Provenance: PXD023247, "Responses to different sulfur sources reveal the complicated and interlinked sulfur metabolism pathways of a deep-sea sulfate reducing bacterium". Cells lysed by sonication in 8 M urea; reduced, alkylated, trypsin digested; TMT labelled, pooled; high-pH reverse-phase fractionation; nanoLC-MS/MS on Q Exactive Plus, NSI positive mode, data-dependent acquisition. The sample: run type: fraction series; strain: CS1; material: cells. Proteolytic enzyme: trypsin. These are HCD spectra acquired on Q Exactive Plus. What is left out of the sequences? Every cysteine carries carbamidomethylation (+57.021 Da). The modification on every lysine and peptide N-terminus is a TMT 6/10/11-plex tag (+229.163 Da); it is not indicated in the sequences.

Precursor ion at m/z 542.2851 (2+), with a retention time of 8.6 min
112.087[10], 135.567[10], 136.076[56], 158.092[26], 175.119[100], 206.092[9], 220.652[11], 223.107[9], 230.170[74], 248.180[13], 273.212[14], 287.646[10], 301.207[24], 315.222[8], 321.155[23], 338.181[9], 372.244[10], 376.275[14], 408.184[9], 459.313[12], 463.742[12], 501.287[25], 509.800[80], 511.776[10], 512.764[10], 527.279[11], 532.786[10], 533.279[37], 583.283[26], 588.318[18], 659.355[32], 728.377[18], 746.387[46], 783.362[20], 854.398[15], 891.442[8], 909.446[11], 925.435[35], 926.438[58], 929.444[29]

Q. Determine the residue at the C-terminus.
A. That is arginine (R).

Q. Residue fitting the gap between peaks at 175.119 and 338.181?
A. The observed gap, 163.062, agrees with the residue mass of tyrosine (Y), 163.063.

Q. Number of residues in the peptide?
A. A total of 8 residues.

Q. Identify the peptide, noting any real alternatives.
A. AAESASYR [99%]

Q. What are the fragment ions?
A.
112.087,R-NH3 immonium
136.076,Y immonium
158.092,y1-NH3
175.119,y1
230.170,whole tag
273.212,a1
301.207,b1
321.155,y2-NH3
338.181,y2
372.244,b2
408.184,y3-NH3
501.287,b3
533.279,precursor-H2O^2
583.283,y5
588.318,b4
659.355,b5
728.377,b6-H2O
746.387,b6
783.362,y7
891.442,b7-H2O
909.446,b7

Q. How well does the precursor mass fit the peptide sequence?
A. m/z calculated: 542.2852. Resulting error: -0.3 ppm.

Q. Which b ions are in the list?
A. b1, b2, b3, b4, b5, b6 and b7.

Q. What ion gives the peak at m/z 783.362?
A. The signal at m/z 783.362 is annotated y7: the last 7 residues (AESASYR), charge 1+.